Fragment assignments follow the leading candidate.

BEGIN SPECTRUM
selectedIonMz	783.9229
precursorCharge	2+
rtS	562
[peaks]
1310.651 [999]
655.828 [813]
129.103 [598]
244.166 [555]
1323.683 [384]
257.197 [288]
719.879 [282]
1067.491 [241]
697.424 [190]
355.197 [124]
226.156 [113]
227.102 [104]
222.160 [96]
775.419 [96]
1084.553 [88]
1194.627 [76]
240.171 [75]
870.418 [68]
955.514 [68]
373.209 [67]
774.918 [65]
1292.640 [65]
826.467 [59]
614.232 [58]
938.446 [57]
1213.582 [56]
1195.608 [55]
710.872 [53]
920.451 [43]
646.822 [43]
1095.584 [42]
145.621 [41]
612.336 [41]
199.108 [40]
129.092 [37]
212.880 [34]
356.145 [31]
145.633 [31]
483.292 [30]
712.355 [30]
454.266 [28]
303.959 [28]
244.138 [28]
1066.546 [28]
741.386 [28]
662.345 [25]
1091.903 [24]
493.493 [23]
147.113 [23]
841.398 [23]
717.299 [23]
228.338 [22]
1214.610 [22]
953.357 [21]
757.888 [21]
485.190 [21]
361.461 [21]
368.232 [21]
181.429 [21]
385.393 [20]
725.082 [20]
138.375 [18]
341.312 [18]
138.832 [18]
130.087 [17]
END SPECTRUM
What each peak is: y1 (147.113), y2 (244.166), y3 (373.209), y6 (697.424), y7 (826.467), y8 (955.514), y9 (1084.553), y10 (1213.582), y11 (1310.651), y11 2+ (655.828), y12 2+ (719.879), b2 (257.197), b4 (483.292), b5 (612.336), b6 (741.386), b7 (870.418), b9 (1095.584), b10 (1194.627), b11 (1323.683), b11 2+ (662.345), b12 2+ (710.872), y1-H2O (129.103), y1-NH3 (130.087), y2-H2O (226.156), y3-H2O (355.197), y4-H2O (454.266), y9-H2O (1066.546), y11-H2O (1292.640), y11-H2O 2+ (646.822), b2-NH3 (240.171), parent-H2O 2+ (774.918), parent-NH3 2+ (775.419), PE-CO internal (199.108), PE internal (227.102), PEE internal (356.145), PEEE internal (485.190), PEEEE internal (614.232)
Leading candidate: KKPEEEEPKVEPK (very strong, 99%)
PTMs: none
Chemical formula: C69H115N17O24
Monoisotopic mass: 1565.8301 Da
Precursor error: +0.7 ppm
Matched intensity: 84%
Backbone bonds with an ion: 11 of 12
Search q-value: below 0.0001
Source protein: Titin (Ttn, A2ASS6)
Position in protein: 12746-12758
Organism: Mus musculus
Observed mass: 1565.831 Da
Residues whose order the peaks leave open: P8-K9

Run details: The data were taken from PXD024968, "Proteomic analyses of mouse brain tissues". Derived from Mus musculus. Protease: trypsin. Which instrument and fragmentation? Q Exactive HF and HCD.